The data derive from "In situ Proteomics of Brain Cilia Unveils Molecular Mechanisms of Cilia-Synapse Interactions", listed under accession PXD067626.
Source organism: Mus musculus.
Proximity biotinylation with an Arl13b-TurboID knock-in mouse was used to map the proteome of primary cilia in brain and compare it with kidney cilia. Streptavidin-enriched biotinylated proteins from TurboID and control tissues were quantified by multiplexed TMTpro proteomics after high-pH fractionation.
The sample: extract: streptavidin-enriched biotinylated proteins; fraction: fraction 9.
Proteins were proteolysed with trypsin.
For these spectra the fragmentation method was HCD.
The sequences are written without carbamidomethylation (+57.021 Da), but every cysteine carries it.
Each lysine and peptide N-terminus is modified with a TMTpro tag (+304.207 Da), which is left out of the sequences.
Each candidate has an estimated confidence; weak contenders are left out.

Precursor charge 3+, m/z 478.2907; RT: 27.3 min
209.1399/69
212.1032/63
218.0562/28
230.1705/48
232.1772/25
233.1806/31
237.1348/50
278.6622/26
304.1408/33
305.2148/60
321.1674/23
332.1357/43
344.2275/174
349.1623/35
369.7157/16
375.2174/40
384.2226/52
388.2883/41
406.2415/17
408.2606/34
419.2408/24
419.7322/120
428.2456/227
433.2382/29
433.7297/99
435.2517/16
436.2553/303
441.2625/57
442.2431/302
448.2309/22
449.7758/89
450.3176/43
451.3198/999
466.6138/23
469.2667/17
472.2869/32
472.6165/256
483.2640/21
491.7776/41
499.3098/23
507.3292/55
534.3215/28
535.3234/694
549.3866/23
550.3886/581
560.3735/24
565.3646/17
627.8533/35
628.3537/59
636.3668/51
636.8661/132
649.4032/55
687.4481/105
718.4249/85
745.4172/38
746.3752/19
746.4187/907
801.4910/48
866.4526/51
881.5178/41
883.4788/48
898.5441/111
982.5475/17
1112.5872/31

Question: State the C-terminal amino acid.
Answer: Lysine, K.

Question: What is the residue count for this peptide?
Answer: 7 residues.

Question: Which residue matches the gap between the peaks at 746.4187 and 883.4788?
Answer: The peaks are 137.0601 apart, matching histidine (H) with residue mass 137.0589.

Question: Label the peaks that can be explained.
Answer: 451.3198 y1, 746.4187 b4, 535.3234 b2, 550.3886 y2, 436.2553 b1, 442.2431 b5++, 472.6165 p-NH3+++, 344.2275 y3++, 898.5441 y5, 687.4481 y3, 433.7297 b5-NH3++, 449.7758 y5++, 718.4249 a4, 209.1399 internal HV-CO, 212.1032 internal PN, 305.2148 whole tag, 441.2625 y5-NH3++, 507.3292 a2, 866.4526 b5-NH3, 237.1348 internal HV, 801.4910 y4, 883.4788 b5, 881.5178 y5-NH3, 491.7776 b6++, 349.1623 internal PNH, 408.2606 a1, 472.2869 p-H2O+++, 433.2382 b5-H2O++, 499.3098 y6++, 448.2309 internal VPNH, 483.2640 b6-NH3++, 982.5475 b6

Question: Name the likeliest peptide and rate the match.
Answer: MVPNHVK
Est. probability: 0.99

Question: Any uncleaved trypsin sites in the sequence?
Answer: The peptide contains none.